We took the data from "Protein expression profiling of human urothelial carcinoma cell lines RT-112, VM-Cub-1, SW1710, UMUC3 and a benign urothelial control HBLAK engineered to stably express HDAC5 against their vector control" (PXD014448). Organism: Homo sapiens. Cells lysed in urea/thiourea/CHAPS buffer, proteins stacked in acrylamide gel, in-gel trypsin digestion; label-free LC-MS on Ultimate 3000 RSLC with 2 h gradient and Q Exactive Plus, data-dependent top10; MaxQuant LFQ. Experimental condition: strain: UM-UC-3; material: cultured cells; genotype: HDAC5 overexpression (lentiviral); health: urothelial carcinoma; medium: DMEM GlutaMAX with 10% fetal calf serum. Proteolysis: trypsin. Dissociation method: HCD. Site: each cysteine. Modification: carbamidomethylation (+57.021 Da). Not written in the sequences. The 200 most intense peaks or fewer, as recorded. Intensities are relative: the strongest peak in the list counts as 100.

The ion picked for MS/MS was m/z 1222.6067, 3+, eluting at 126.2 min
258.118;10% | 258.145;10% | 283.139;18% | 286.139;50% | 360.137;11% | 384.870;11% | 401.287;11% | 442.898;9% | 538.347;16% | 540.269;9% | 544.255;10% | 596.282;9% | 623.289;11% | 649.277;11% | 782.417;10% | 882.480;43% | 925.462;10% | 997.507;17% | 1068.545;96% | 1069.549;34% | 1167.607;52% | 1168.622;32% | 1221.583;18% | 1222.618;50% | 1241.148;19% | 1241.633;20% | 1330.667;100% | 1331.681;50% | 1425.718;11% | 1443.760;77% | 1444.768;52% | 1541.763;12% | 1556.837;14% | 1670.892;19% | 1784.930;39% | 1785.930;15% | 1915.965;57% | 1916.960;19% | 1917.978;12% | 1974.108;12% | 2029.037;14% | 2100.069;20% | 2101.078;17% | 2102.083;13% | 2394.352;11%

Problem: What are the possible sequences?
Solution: DGIFSESTFNSPQGVAIMNNIIYVADTENHLIR - 99%

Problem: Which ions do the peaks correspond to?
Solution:
258.15 a3
283.14 PQG internal
286.14 b3
401.29 y3
538.35 y4
649.28 b6
882.48 y7
997.51 y8
1068.55 y9
1069.55 y9 iso1
1167.61 y10
1241.15 y22(2+)
1330.67 y11
1331.68 y11 iso1
1443.76 y12
1444.77 y12 iso1
1556.84 y13
1670.89 y14
1784.93 y15
1785.93 y15 iso1
1915.97 y16
1916.96 y16 iso1
1917.98 y16 iso2
2029.04 y17
2100.07 y18
2101.08 y18 iso1
2102.08 y18 iso2

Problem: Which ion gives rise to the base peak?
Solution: m/z 1330.667, ion y11, the last 11 residues (YVADTENHLIR), charge 1+.

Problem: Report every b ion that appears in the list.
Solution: b3 and b6.

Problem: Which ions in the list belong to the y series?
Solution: y3, y4, y7, y8, y9, y10, y11, y12, y13, y14, y15, y16, y17, y18 and y22.